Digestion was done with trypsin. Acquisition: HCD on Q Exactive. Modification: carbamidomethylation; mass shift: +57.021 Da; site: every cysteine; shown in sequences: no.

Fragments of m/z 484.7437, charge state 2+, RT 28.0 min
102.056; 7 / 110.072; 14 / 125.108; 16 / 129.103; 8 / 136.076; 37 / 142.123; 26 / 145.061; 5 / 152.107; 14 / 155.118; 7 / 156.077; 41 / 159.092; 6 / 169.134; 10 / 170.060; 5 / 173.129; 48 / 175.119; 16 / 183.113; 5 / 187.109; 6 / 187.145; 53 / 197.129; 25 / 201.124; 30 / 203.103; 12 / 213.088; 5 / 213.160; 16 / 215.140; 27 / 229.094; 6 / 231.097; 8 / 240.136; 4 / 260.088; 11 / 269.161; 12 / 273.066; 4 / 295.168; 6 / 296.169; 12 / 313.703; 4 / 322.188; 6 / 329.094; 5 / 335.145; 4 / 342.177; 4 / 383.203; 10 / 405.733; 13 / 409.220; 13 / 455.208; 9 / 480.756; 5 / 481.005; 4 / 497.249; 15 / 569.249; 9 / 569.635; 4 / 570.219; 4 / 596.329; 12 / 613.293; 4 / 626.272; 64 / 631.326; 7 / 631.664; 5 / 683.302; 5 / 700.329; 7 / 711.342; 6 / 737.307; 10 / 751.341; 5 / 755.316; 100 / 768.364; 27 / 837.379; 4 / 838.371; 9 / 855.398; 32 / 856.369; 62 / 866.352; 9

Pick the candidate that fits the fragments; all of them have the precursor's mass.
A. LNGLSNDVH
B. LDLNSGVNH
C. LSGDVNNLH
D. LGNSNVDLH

C - LSGDVNNLH. Totals of matched b and y ions: 2 for A, 2 for B, 9 for C and 4 for D.

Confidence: confident
Annotated peaks: [(156.077, "y1"), (269.161, "y2"), (383.203, "y3"), (497.249, "y4"), (711.342, "y6"), (768.364, "y7"), (855.398, "y8"), (201.124, "b2"), (700.329, "b7"), (751.341, "y7-NH3"), (837.379, "y8-H2O"), (838.371, "y8-NH3"), (183.113, "b2-H2O"), (240.136, "b3-H2O"), (683.302, "b7-NH3"), (173.129, "a2"), (260.088, "internal SGD"), (342.177, "internal NNL"), (110.072, "Imm-H")]